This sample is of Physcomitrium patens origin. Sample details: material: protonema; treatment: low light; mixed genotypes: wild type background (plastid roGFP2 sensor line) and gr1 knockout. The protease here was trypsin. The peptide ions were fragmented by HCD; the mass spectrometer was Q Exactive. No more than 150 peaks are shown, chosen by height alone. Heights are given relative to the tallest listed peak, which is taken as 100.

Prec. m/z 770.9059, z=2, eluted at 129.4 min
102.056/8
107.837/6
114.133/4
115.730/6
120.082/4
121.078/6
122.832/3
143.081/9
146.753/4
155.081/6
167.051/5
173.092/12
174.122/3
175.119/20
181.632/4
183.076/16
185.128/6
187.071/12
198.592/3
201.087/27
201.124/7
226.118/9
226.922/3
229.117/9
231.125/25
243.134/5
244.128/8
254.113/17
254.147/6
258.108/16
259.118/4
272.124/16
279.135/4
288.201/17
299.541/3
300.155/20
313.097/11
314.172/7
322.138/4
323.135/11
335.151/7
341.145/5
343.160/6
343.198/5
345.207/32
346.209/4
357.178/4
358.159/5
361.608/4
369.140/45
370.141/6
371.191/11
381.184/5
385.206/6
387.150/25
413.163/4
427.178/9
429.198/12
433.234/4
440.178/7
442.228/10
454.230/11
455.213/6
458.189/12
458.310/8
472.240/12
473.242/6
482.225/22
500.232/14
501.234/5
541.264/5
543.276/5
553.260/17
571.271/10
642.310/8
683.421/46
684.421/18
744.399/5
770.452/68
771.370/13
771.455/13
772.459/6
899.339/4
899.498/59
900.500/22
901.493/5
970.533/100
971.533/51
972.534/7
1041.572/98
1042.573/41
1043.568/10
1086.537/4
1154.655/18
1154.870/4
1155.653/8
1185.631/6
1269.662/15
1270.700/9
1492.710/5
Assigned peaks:
175.119 y1
288.201 y2
458.310 y4
683.421 y6
899.498 y8
970.533 y9
1041.572 y10
1154.655 y11
1269.662 y12
201.087 b2
272.124 b3
387.150 b4
500.232 b5
571.271 b6
642.310 b7
183.076 b2-H2O
254.113 b3-H2O
369.140 b4-H2O
482.225 b5-H2O
553.260 b6-H2O
102.056 a1
173.092 a2
244.128 a3
472.240 a5
543.276 a6
143.081 internal-AA
185.128 internal-LA
187.071 internal-AD
201.124 internal-DL-CO
226.118 internal-PQ
229.117 internal-DL
258.108 internal-AAD
300.155 internal-ADL
371.191 internal-AADL
385.206 internal-LAAE
370.141 b4-H2O isotope
473.242 a5 isotope
501.234 b5 isotope
684.421 y6 isotope
900.500 y8 isotope
971.533 y9 isotope
972.534 y9 2nd isotope
1042.573 y10 isotope
1043.568 y10 2nd isotope
1155.653 y11 isotope
Best candidate: EAADLAAESPQGILR
How sure: 0.99
Mods: none | Mass error: +5.2 ppm | Order taken from the database: E1-A2, E8-S9, P10-Q11, G12-I13